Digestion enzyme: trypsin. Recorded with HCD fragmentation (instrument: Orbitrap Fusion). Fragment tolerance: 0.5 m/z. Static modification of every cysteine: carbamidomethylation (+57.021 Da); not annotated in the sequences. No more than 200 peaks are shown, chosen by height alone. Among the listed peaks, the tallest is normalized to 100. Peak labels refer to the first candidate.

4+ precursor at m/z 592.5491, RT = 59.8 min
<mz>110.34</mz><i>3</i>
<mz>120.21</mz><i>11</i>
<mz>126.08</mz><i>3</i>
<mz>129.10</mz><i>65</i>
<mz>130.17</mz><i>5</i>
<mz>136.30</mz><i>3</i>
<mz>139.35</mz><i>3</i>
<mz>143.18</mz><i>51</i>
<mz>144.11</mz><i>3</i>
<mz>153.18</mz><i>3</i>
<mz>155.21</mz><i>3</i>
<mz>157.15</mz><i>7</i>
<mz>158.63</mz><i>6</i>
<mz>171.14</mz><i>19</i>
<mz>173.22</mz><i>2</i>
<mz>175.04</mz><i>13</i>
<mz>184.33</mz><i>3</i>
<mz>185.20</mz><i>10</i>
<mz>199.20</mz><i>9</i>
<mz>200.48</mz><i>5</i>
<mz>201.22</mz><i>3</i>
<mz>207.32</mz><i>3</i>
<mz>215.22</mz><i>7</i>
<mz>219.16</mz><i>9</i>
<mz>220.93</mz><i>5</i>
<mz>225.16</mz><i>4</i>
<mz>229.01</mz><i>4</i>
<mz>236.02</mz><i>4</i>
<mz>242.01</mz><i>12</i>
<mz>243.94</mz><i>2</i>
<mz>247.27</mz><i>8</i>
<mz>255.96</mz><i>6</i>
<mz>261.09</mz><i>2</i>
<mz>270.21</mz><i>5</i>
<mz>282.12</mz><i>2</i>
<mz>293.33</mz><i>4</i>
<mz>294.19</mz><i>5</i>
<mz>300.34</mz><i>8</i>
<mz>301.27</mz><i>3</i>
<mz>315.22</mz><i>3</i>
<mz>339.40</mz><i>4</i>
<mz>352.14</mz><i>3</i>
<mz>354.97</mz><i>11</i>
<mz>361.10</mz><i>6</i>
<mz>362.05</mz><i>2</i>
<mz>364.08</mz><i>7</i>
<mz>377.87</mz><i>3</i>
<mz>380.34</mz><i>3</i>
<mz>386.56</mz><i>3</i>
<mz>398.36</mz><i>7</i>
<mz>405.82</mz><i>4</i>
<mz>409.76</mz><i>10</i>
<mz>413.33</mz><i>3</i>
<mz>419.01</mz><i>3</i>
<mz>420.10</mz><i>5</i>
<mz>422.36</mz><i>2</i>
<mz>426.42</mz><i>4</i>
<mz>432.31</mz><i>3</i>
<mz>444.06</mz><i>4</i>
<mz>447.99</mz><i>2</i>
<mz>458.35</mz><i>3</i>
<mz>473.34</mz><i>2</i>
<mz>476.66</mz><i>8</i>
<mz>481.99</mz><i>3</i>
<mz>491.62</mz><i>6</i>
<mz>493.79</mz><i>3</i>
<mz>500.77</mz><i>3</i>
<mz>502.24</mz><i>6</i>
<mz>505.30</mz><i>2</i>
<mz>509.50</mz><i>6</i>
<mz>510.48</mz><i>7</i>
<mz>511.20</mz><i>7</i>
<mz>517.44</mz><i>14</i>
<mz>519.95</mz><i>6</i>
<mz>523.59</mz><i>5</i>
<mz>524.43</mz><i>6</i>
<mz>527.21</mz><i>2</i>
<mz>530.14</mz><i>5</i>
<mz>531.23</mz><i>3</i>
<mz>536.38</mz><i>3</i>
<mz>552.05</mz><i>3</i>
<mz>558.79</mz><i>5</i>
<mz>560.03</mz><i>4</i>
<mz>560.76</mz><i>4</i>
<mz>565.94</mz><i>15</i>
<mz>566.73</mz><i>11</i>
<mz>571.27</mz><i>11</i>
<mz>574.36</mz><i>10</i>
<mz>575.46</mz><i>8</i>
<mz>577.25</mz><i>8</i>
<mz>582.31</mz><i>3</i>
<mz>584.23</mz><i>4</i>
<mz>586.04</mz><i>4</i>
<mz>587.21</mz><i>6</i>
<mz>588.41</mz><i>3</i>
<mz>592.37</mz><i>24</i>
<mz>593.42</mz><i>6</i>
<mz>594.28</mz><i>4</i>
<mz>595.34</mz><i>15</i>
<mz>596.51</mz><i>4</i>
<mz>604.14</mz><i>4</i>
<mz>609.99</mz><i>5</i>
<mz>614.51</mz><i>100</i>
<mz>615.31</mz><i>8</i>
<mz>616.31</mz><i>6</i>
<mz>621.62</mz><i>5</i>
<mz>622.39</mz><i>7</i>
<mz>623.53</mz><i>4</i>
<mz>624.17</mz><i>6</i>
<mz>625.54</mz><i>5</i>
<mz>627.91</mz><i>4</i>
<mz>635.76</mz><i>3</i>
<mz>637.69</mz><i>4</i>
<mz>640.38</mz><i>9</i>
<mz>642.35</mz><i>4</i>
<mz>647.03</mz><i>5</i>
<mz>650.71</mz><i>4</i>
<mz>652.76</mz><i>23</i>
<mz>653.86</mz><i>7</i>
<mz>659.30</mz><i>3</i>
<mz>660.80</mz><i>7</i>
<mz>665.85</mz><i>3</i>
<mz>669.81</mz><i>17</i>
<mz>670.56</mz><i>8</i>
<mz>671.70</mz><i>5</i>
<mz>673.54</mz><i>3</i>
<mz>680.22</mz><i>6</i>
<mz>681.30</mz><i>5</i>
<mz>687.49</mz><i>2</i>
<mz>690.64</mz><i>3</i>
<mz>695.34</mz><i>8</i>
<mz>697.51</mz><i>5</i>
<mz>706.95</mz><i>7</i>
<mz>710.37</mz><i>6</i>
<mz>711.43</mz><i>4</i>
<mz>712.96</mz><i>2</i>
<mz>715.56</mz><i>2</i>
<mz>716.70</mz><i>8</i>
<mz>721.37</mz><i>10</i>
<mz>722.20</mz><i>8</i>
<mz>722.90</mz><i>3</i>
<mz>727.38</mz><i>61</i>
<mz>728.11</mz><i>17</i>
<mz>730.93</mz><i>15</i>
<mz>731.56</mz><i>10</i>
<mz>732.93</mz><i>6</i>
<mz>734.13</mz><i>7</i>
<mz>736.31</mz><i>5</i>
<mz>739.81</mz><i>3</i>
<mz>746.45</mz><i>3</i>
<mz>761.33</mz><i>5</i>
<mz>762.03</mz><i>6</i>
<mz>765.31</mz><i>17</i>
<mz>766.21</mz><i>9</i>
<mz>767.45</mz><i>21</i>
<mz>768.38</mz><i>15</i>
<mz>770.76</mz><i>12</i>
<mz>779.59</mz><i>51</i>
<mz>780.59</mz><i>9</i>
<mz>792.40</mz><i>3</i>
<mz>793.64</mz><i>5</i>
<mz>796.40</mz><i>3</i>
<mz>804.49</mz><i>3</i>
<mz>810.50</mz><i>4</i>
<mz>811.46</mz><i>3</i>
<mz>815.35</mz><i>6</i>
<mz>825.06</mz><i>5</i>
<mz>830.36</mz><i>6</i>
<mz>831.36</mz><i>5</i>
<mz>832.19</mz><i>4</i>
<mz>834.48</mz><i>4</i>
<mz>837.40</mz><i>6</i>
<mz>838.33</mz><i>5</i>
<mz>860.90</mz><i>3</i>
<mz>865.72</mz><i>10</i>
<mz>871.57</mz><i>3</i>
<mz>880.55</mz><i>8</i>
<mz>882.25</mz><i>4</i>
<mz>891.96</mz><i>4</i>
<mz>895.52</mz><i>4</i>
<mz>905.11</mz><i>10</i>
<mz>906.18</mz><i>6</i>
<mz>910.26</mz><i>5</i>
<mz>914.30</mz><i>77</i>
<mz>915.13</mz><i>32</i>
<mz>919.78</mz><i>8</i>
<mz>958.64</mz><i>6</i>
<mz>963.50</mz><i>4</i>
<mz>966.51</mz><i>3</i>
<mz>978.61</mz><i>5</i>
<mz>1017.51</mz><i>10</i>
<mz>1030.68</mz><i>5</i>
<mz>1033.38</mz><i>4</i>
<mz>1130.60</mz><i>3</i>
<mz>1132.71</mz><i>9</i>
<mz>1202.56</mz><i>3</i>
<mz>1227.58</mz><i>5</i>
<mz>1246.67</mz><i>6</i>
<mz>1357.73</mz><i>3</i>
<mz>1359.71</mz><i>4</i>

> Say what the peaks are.
y1 +R 175.04; y4 +AYW 595.34; y5 +D 710.37; y6 +G 767.45; y7 +L 880.55; y8 +H 1017.51; y9 +D 1132.71; y10 +N 1246.67; y11 +I 1359.71; y12++ +T 730.93; y13++ +P 779.59; y15++ +GD 865.72; y16++ +P 914.30; b2 +AV 171.14; b4 +EL 413.33; b7 +KPG 695.34; b8 +D 810.50; b19+++ 669.81; y16-H2O++ 905.11; a2 143.18; y4 M+1 596.51

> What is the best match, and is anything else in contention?
AVELKPGDPTINDHLGDAYWR
Match confidence: very strong
Lower-ranked matches: nothing close

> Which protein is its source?
Tetratricopeptide TPR_2 repeat protein (TK0001_2633, A0A2N9APG1), residues 521 to 541; the same sequence is also encoded elsewhere (other genes: 2).

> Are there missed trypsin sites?
Count: 0.